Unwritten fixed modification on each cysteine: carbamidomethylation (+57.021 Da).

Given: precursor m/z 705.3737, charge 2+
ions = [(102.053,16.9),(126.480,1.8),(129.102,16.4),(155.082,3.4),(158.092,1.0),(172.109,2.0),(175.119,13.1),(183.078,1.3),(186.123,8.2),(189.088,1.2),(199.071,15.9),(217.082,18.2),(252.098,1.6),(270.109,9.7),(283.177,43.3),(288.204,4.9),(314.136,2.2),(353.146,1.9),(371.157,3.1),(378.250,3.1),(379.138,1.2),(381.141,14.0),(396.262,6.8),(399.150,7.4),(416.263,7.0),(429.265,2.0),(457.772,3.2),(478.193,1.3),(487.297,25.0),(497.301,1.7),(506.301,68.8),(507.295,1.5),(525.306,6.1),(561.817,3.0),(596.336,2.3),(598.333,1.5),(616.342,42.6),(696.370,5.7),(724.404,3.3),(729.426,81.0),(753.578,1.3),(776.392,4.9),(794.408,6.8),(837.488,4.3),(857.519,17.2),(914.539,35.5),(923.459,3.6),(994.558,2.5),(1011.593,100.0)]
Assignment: [-17.0265]-QASEPGKLEAQLR
ID confidence: 99%
Mods: cyclisation to pyroglutamate on the N-terminus | Molecular formula: C60H100N18O21 | Calculated monoisotopic mass: 1408.7310 Da | Mass error: +1.3 ppm | Matched intensity: 91% | Bond coverage: 11 of 12 | From protein: GATA-type domain-containing protein (SMACR_09133, A0A8S8ZCD0) | Residues: 318-330 | Observed mass: 1408.733 Da | Residues the ladder does not order: Q1-A2
Assigned peaks:
  1011.593 y9
  729.426 y6
  506.301 y9²⁺
  283.177 internal PGK
  616.342 y5
  914.539 y8
  487.297 y4
  217.082 internal SE
  857.519 y7
  199.071 internal SE-H2O
  381.141 b4-H2O
  175.119 y1
  270.109 b3
  186.123 internal GK
  399.150 b4
  416.263 y3
  794.408 b8
  396.262 internal PGKL
  525.306 internal PGKLE
  696.370 precursor-H2O²⁺
  776.392 b8-H2O
  288.204 y2
  923.459 b9
  155.082 a2
  457.772 y8²⁺
  371.157 a4
  561.817 y10-H2O²⁺
  994.558 y9-NH3
  596.336 internal PGKLEA
  314.136 internal SEP
  429.265 y7²⁺
  497.301 y9-H2O²⁺
  252.098 b3-H2O
  598.333 y5-H2O
  183.078 b2
  478.193 b5-H2O
  189.088 internal SE-CO
  158.092 y1-NH3

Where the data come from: Taxon: Sordaria macrospora. Conditions of this sample: strain: R19027 (wild type); genotype: wild type; genome: PRJNA391581; material: mycelium; time: 7 days; medium: BMM liquid medium; method: trypsin digestion, pH 8. The peptides come from proteins digested with trypsin.